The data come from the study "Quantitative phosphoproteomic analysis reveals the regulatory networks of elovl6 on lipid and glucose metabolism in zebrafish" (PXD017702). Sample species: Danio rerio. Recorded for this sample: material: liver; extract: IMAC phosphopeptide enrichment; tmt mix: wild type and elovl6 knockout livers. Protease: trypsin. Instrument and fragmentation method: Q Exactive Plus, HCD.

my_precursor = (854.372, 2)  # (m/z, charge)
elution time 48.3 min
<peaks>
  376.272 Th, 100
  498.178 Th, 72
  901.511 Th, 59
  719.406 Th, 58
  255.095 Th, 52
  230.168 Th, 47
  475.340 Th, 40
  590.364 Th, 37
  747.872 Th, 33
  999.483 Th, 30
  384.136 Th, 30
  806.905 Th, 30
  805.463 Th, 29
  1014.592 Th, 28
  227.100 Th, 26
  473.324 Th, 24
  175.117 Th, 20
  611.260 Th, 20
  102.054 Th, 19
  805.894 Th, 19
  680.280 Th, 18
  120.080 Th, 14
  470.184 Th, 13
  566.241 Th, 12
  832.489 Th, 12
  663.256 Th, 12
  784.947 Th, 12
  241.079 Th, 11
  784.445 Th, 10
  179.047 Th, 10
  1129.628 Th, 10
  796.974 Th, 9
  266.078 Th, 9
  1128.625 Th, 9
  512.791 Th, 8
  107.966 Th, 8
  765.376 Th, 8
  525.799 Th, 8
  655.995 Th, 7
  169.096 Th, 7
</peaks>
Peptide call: (ac)-T(ph)EENIS(ph)IEDVK(tmt)
Conf.: 99%
Cleavages seen: 6 of 10; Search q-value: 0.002; Protein match: Amino acid transporter (slc1a5, D7RVS2); Taxon: Danio rerio; Order not shown by the fragments: T1-I5
Fragment assignments:
| m/z | ion |
|---|---|
| 102.05 | imm E |
| 230.17 | tag ion |
| 255.10 | b2-H3PO4 |
| 376.27 | y1 |
| 384.14 | b3-H3PO4 |
| 475.34 | y2 |
| 498.18 | b4-H3PO4 |
| 590.36 | y3 |
| 611.26 | b5-H3PO4 |
| 719.41 | y4 |
| 832.49 | y5 |
| 901.51 | y6-H3PO4 |
| 999.48 | y6 |
| 1014.59 | y7-H3PO4 |
| 1128.63 | y8-H3PO4 |
| 1129.63 | y8-H3PO4+i |